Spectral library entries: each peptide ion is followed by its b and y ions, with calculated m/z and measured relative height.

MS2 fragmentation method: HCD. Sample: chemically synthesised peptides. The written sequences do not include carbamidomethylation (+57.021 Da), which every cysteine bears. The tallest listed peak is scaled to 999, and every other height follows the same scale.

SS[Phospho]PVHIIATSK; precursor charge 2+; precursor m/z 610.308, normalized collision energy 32
147.113  500 y1
234.145  619 y2
335.193  290 y3
385.232  729 y7 2+
406.230  350 y4
483.293  819 y9 2+
519.314  639 y5
632.398  739 y6
769.457  999 y7
868.525  759 y8
965.578  190 y9

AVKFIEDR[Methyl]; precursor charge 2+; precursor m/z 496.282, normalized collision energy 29
171.113  70 b2
189.135  110 y1
299.208  40 b3
304.162  110 y2
411.229  779 y6 2+
433.204  120 y3
446.276  120 b4
460.764  80 y7 2+
546.288  410 y4
559.360  20 b5
693.357  999 y5
803.430  10 b7
821.452  370 y6

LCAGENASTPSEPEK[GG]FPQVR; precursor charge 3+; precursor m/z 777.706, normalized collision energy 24
175.119  100 y1
274.122  490 b2
345.159  100 b3
499.299  310 y4
531.223  70 b5
557.804  729 y8 2+
645.266  60 b6
646.367  220 y5
714.367  629 y11 2+
764.891  190 y12 2+
808.407  240 y13 2+
843.926  190 y14 2+
888.505  60 y6
900.947  260 y15 2+
965.469  120 y16 2+
993.979  330 y17 2+
1029.498  999 y18 2+
1109.513  90 y19 2+
1114.600  470 y8
1217.510  130 b12
1427.728  260 y11
1528.775  60 y12

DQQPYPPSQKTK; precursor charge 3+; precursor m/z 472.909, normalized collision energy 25
147.113  20 y1
244.093  559 b2
248.160  20 y2
344.703  40 y6 2+
372.151  280 b3
376.255  10 y3
393.229  999 y7 2+
469.204  80 b4
474.761  90 y8 2+
504.314  20 y4
523.287  849 y9 2+
587.317  150 y10 2+
591.346  60 y5
632.267  100 b5
688.399  400 y6
785.452  709 y7
948.515  30 y8

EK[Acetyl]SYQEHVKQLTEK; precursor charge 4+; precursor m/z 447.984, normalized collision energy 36
147.113  999 y1
276.155  470 y2
300.155  150 b2
328.194  20 y8 3+
373.724  100 y6 2+
377.203  849 y3
387.187  130 b3
423.258  70 y7 2+
468.249  30 y11 3+
490.287  500 y4
491.788  509 y8 2+
497.260  20 y12 3+
556.309  230 y9 2+
618.346  370 y5
620.338  290 y10 2+
701.870  220 y11 2+
746.441  659 y6
845.509  400 y7
982.568  180 y8
1111.611  40 y9

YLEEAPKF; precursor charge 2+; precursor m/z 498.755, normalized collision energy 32
166.086  80 y1
277.155  260 b2
294.181  170 y2
391.234  999 y3
406.197  40 b3
416.216  10 b7 2+
462.271  270 y4
535.240  10 b4
591.314  170 y5
720.356  649 y6
833.440  280 y7

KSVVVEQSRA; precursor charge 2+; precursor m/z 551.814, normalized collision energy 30
216.134  140 b2
246.156  10 y2
315.203  140 b3
333.188  40 y3
414.271  170 b4
461.247  160 y4
507.291  90 b9 2+
513.340  90 b5
590.289  410 y5
642.382  50 b6
689.358  749 y6
788.426  629 y7
857.473  10 b8
887.495  470 y8
974.527  999 y9

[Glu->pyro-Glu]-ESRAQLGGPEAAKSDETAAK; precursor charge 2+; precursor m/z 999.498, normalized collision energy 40
147.113  360 y1
199.071  30 b2
218.150  470 y2
289.187  350 y3
355.172  220 b3
390.235  320 y4
426.210  240 b4
504.249  100 b10 2+
519.277  170 y5
539.767  40 b11 2+
554.268  340 b5
634.304  90 y6
667.352  330 b6
682.849  110 b14 2+
721.336  200 y7
724.374  360 b7
740.363  160 b15 2+
781.395  719 b8
804.884  30 b16 2+
849.431  70 y8
855.408  20 b17 2+
878.448  50 b9
890.927  20 b18 2+
920.468  50 y9
926.445  30 b19 2+
991.505  70 y10
1007.490  999 b10
1078.528  460 b11
1149.565  719 b12
1217.601  30 y12
1274.622  20 y13
1277.660  240 b13
1331.644  40 y14
1364.692  20 b14
1479.719  320 b15
1608.761  40 b16

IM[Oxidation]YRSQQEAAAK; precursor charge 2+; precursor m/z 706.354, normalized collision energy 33
147.113  825 y1
218.150  956 y2
261.127  130 b2
289.187  565 y3
360.224  434 y4
462.224  304 b7 2+
489.267  130 y5
526.745  999 b8 2+
562.264  608 b9 2+
576.294  87 y10 2+
597.782  130 b10 2+
649.812  87 y11 2+
795.382  130 b6
832.416  87 y8
923.440  174 b7
1052.483  348 b8
1123.520  217 b9
1151.580  87 y10
1194.557  348 b10
1265.594  304 b11

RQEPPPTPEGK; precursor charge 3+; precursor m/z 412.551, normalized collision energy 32
147.113  30 y1
204.134  180 y2
207.608  30 b3 2+
215.618  20 y4 2+
256.135  40 b4 2+
285.167  170 b2
304.661  20 b5 2+
333.177  40 y3
363.195  30 y7 2+
414.210  999 b3
430.230  360 y4
511.262  509 b4
531.277  60 y5
628.330  140 y6
725.383  60 y7

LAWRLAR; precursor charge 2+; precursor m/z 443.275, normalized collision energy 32
175.119  999 y1
185.128  290 b2
246.156  118 y2
258.174  32 y4 2+
351.214  204 y5 2+
359.240  290 y3
371.208  32 b3
386.732  258 y6 2+
515.341  43 y4
527.309  183 b4
640.393  140 b5
701.421  43 y5
711.430  333 b6

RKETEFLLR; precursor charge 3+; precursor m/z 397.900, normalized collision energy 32
175.119  999 y1
285.203  160 b2
288.203  819 y2
322.672  70 b5 2+
401.287  939 y3
414.246  100 b3
515.294  80 b4
548.355  729 y4
644.336  220 b5
677.398  210 y5
778.446  50 y6
791.405  100 b6